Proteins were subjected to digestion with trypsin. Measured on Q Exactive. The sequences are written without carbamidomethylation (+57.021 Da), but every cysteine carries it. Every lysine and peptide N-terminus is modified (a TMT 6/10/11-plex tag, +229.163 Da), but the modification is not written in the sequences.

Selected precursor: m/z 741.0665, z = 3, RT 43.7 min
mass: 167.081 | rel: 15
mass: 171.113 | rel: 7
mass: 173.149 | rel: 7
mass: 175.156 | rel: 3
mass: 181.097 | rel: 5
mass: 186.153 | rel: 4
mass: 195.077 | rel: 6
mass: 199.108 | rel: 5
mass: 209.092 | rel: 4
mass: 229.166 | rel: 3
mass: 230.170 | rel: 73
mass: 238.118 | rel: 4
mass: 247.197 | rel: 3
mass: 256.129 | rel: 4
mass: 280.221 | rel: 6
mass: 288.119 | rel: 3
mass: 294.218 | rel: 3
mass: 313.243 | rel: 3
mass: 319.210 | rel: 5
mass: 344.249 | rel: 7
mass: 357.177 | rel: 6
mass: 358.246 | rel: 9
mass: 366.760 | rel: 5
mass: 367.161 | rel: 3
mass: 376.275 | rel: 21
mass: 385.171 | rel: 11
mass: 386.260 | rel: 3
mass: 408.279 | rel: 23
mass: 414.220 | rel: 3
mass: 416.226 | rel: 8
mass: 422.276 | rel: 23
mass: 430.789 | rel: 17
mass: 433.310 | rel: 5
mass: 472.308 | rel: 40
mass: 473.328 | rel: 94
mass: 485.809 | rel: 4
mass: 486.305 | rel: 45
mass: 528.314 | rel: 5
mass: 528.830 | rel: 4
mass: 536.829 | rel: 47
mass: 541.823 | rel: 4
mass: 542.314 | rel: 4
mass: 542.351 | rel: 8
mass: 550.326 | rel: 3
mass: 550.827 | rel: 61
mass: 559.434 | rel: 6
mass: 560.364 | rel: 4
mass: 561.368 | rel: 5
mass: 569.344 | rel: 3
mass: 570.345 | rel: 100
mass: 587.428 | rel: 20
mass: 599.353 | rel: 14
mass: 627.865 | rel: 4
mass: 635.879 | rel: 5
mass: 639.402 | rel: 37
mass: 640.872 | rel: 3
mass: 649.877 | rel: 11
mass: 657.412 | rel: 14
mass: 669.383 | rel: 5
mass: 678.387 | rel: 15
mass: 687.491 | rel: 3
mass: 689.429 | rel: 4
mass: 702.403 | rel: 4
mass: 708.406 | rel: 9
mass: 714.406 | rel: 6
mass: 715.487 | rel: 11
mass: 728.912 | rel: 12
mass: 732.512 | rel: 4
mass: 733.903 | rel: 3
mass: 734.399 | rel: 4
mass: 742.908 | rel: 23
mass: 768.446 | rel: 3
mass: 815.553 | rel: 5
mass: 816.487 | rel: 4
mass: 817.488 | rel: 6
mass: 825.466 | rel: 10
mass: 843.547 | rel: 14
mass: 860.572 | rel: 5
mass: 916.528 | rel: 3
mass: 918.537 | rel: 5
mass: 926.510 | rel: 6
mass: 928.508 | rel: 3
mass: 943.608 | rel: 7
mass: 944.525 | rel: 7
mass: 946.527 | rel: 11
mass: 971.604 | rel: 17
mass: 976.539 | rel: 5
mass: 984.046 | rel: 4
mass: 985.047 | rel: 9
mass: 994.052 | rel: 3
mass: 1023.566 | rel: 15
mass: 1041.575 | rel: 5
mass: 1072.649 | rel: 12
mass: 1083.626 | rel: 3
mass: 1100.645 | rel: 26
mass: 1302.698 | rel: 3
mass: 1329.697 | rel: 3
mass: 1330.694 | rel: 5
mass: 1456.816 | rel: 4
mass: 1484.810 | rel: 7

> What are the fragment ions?
473.328 = y2+; 230.170 = intact tag; 550.827 = b5++; 486.305 = b4++; 639.402 = y4-H3PO4+; 1100.645 = b5+; 422.276 = b3++; 742.908 = b9++; 376.275 = y1+; 587.428 = b1+; 971.604 = b4+; 1023.566 = y8-H3PO4+; 678.387 = b8++; 599.353 = b6++; 843.547 = b3+; 1072.649 = a5+; 649.877 = b7++; 715.487 = b2+; 385.171 = internal EPTG; 825.466 = y6-H3PO4+; 708.406 = precursor-H3PO4+++; 358.246 = b2++; 542.351 = y3-H3PO4+; 171.113 = internal PT-CO; 1484.810 = b9+; 943.608 = a4+; 559.434 = a1+; 926.510 = y7-H3PO4+; 815.553 = a3+; 669.383 = b8-H2O++; 199.108 = internal PT; 181.097 = internal PT-H2O; 256.129 = internal PTG; 238.118 = internal PTG-H2O; 734.399 = b9-NH3++; 1456.816 = a9+; 542.314 = b5-NH3++; 541.823 = b5-H2O++; 768.446 = y5-H3PO4+; 288.119 = internal TGE; 640.872 = b7-H2O++; 687.491 = a2+; 294.218 = b1++; 733.903 = b9-H2O++; 1083.626 = b5-NH3+

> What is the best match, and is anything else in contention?
KQQQEPTGEPS(+79.97)PK
Probability correct: 98%

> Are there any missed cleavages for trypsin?
Uncut after K1; total 1.